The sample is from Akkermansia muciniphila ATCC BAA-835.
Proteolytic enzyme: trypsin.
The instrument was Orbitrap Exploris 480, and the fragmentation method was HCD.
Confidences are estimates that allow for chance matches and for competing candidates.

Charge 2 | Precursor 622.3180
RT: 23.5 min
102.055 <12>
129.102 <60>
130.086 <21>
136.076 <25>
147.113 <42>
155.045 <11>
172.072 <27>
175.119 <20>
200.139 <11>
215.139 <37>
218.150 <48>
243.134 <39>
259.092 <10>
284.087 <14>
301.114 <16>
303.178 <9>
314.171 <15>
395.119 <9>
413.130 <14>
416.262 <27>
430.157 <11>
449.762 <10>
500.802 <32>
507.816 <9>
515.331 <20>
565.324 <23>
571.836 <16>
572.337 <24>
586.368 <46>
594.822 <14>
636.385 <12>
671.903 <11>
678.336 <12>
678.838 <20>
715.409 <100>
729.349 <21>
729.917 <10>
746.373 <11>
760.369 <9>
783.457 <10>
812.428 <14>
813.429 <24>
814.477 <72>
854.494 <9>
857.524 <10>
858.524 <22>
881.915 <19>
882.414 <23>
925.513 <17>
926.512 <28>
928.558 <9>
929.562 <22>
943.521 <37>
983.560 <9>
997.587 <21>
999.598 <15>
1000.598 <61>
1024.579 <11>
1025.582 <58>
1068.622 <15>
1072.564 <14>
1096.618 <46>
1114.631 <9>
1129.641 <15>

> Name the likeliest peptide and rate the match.
GNEEVEAVLQR
Certainty: 99%

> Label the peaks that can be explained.
immonium E = 102.055, b2-17 = 155.045, b2 = 172.072, y1 = 175.119, b3-17 = 284.087, b3 = 301.114, y2 = 303.178, b4-17 = 413.130, y3 = 416.262, b4 = 430.157, y4 = 515.331, y5 = 586.368, y6 = 715.409, y7 = 814.477, y8-18 = 925.513, y8 = 943.521, y9 = 1072.564